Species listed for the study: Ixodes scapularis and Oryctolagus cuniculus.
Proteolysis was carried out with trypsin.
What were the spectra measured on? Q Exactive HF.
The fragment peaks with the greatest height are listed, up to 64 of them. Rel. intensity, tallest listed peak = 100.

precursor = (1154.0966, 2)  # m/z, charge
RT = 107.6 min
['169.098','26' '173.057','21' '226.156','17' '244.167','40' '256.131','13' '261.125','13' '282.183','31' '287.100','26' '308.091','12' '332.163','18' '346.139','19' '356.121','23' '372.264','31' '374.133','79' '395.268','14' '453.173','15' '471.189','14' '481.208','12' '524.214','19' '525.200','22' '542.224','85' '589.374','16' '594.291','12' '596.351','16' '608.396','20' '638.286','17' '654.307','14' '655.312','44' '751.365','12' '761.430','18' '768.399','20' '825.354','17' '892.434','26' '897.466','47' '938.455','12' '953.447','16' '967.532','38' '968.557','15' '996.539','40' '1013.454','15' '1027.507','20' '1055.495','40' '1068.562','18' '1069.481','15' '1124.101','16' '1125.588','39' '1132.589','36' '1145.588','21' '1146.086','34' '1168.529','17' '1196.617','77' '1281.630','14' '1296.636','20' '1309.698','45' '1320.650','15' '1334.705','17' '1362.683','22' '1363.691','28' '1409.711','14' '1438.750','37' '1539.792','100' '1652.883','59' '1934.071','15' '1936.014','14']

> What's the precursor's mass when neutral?
By the relation M = (m/z − 1.00728) × 2, M is 2306.179 Da.

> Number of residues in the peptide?
20 residues in total.

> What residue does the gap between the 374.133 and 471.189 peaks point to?
The distance between the peaks is 97.056, which fits the residue mass of proline (P), 97.053.

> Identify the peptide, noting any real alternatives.
[Carbamyl]-ENSPALLTELAEVC[Carbamidomethyl]EHVKPK (prob. 0.90)

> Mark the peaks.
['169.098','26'[int. PA] '173.057','21'[b1] '226.156','17'[y2-H2O] '244.167','40'[y2] '256.131','13'[int. SPA] '261.125','13'[n/a] '282.183','31'[int. PAL] '287.100','26'[b2] '308.091','12'[n/a] '332.163','18'[n/a] '346.139','19'[a3] '356.121','23'[b3-H2O] '372.264','31'[y3] '374.133','79'[b3] '395.268','14'[int. PALL] '453.173','15'[b4-H2O] '471.189','14'[b4] '481.208','12'[n/a] '524.214','19'[b5-H2O] '525.200','22'[b5-NH3] '542.224','85'[b5] '589.374','16'[n/a] '594.291','12'[n/a] '596.351','16'[n/a] '608.396','20'[y5] '638.286','17'[b6-NH3] '654.307','14'[n/a] '655.312','44'[b6] '751.365','12'[b7-NH3] '761.430','18'[n/a] '768.399','20'[b7] '825.354','17'[n/a] '892.434','26'[n/a] '897.466','47'[y7] '938.455','12'[n/a] '953.447','16'[n/a] '967.532','38'[y17^2+] '968.557','15'[n/a] '996.539','40'[y8] '1013.454','15'[n/a] '1027.507','20'[n/a] '1055.495','40'[n/a] '1068.562','18'[n/a] '1069.481','15'[n/a] '1124.101','16'[n/a] '1125.588','39'[y9] '1132.589','36'[n/a] '1145.588','21'[prec-NH3^2+] '1146.086','34'[prec-NH3^2+ iso1] '1168.529','17'[n/a] '1196.617','77'[y10] '1281.630','14'[n/a] '1296.636','20'[n/a] '1309.698','45'[y11] '1320.650','15'[n/a] '1334.705','17'[n/a] '1362.683','22'[n/a] '1363.691','28'[n/a] '1409.711','14'[n/a] '1438.750','37'[y12] '1539.792','100'[y13] '1652.883','59'[y14] '1934.071','15'[y17] '1936.014','14'[n/a]]

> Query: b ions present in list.
b1, b2, b3, b4, b5, b6 and b7.